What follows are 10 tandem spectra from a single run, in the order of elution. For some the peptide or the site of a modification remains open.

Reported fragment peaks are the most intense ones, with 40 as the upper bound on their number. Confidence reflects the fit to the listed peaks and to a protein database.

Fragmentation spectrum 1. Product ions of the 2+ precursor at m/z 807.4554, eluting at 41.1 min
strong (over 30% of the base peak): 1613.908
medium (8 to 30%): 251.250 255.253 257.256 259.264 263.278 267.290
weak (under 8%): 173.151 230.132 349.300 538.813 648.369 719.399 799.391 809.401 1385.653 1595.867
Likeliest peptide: (tmtpro)-SGAQAGAQTSK(tmtpro)
Estimated confidence: about even
Labelled peaks:
538.813	y8-H2O 2+
648.369	b4
719.399	b5
1613.908	parent

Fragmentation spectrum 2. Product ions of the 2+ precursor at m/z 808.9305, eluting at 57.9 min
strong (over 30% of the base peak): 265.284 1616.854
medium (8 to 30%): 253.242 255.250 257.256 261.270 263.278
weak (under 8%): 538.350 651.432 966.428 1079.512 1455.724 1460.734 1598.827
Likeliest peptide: (tmtpro)-DGNSC(cam)QLSK(tmtpro)
Estimated confidence: highly likely
Labelled peaks:
538.350	y2
651.432	y3
966.428	b6
1079.512	b7
1616.854	parent

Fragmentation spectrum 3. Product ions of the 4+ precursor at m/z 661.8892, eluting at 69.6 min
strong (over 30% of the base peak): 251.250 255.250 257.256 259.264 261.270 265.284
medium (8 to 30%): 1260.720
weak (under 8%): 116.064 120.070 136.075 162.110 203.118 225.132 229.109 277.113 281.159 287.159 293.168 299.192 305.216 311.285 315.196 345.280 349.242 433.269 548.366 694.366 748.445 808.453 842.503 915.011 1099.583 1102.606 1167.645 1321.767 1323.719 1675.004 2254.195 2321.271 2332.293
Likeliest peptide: (tmtpro)-QSSSLYEDK(tmtpro)DK(tmtpro)K(tmtpro)
Estimated confidence: highly likely
Labelled peaks:
136.075	imm Y
305.216	intact tag
433.269	b1
694.366	b4
1675.004	y6

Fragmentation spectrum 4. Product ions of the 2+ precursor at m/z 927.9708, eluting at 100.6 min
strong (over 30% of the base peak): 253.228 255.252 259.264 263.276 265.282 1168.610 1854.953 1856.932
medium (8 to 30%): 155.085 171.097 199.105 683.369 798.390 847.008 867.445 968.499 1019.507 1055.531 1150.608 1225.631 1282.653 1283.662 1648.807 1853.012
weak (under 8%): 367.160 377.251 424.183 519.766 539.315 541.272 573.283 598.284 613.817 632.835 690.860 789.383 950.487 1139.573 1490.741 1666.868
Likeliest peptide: (tmtpro)-YASGPSTSLGGPESAVA
Estimated confidence: almost certain
Labelled peaks:
539.315	b2
573.283	y6
683.369	b4
867.445	b6
950.487	b7-H2O
968.499	b7
1055.531	b8
1150.608	b9-H2O
1168.610	b9
1225.631	b10
1282.653	b11
1283.662	b11 13C
1490.741	b13-H2O
1648.807	b15-H2O

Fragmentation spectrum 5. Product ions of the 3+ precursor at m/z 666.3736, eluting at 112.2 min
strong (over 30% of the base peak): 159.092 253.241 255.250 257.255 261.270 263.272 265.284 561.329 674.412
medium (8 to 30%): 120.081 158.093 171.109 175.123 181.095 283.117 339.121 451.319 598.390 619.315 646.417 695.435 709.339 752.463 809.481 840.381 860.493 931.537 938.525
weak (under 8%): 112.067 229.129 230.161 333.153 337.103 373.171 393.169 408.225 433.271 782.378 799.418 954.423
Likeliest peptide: (tmtpro)-QQIWAQEGGPFK(tmtpro)
Estimated confidence: almost certain
Labelled peaks:
120.081	imm F
159.092	imm W
433.271	b1
451.319	y1
561.329	b2
598.390	y2
646.417	a3
674.412	b3
695.435	y3
752.463	y4
809.481	y5
860.493	b4
931.537	b5
938.525	y6

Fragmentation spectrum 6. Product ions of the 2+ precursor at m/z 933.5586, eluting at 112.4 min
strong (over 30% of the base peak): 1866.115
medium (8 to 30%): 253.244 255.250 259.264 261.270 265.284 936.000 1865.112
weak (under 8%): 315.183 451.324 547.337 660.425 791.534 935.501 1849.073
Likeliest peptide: (tmtpro)-EIITAQDNIIK(tmtpro)
Estimated confidence: highly likely
Labelled peaks:
451.324	y1
547.337	b2
660.425	b3
791.534	y4
1866.115	parent

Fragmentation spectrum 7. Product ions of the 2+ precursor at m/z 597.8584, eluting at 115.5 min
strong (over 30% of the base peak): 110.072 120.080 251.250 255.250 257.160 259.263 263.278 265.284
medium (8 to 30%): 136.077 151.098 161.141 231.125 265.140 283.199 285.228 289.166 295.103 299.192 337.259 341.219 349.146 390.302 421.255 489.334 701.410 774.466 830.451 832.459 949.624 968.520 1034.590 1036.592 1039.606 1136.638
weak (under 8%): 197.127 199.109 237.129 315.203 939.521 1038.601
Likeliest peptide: (tmtpro)-LAVADFVR
Estimated confidence: highly likely
Labelled peaks:
120.080	imm F
257.160	y2-NH3
390.302	a1
421.255	y3
489.334	b2
774.466	b5

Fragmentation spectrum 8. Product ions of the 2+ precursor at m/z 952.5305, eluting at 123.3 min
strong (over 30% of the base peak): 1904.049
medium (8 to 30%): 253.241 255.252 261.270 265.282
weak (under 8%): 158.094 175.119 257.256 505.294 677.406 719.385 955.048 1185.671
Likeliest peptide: (tmtpro)-EAVDPQQAAFVVIGR
Estimated confidence: about even
Labelled peaks:
158.094	y1-NH3
175.119	y1
505.294	b2
719.385	b4
1185.671	y11
1904.049	parent

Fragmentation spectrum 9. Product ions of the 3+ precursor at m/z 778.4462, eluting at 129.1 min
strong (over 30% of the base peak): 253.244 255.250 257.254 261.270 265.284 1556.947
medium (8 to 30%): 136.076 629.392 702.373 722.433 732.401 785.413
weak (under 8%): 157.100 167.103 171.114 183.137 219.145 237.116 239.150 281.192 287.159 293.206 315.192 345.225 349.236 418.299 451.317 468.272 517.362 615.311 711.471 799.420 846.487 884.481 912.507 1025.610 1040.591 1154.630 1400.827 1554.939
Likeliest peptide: (tmtpro)-GGPIPADLEVASSLPSSK(tmtpro)
Estimated confidence: highly likely
Labelled peaks:
451.317	y1
629.392	b4
722.433	y4
912.507	b7
1154.630	b9

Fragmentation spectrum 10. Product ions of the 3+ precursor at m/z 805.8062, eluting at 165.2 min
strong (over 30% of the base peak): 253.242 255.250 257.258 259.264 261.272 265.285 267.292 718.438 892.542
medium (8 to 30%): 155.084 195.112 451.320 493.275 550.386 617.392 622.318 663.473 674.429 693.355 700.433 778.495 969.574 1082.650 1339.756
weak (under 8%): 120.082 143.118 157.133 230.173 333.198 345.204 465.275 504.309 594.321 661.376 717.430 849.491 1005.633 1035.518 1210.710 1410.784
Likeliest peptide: (tmtpro)-QALTPPGLQEAINDLVK(tmtpro)
Estimated confidence: almost certain
Labelled peaks:
451.320	y1
493.275	internal PPGLQ
504.309	b2
550.386	y2
617.392	b3
622.318	internal PPGLQE
663.473	y3
700.433	b4-H2O
718.438	b4
778.495	y4
849.491	y13 2+
892.542	y5
969.574	b7
1005.633	y6
1082.650	b8
1210.710	b9
1339.756	b10
1410.784	b11

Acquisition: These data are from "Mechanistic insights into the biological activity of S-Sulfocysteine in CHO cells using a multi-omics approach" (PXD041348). Species of origin: Cricetulus griseus. Cleaved with trypsin. Analysis was carried out on timsTOF Pro.